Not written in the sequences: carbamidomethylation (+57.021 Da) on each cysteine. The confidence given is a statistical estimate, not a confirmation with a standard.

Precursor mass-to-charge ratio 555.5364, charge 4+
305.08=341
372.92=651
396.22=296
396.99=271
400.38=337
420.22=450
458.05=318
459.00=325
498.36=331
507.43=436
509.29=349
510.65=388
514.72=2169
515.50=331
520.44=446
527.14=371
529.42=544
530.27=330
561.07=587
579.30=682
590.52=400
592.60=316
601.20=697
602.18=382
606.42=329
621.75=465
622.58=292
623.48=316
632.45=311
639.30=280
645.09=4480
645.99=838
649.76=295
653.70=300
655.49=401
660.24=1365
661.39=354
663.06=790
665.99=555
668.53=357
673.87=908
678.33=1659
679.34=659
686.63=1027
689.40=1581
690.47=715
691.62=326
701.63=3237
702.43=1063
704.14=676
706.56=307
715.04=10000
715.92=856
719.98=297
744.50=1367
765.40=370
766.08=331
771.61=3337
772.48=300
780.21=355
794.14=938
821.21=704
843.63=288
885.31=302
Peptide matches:
  TVSYQVIGEDNVAVPSHLYK (prob. 0.99)
Modifications: none | Monoisotopic mass: 2218.1270 Da | Precursor error: -4.7 ppm | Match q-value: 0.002 | Neutral mass: 2218.116 Da | Order not shown by the fragments: T1-V2, Y4-Q5, E9-A13, P15-K20
Annotation: 715.04 (y13(2+)), 645.09 (y17(3+)), 771.61 (y14(2+)), 514.72 (y14(3+)), 678.33 (b6), 744.50 (y6), 660.24 (b6-H2O), 686.63 (y12(2+)), 673.87 (y18(3+)), 579.30 (b5), 679.34 (b6 iso1), 843.63 (y7)

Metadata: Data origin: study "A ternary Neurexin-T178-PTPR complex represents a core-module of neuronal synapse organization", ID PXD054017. Organisms in this study: Mus musculus and Rattus norvegicus. Sample details: material: brain membrane fraction; genotype: NRX3 knockout; treatment: affinity purification with anti-NRX3; method: Orbitrap Elite, CID top10. Protease: trypsin. Ion dissociation was performed by CID. Fragment m/z values are accurate only to about 0.5.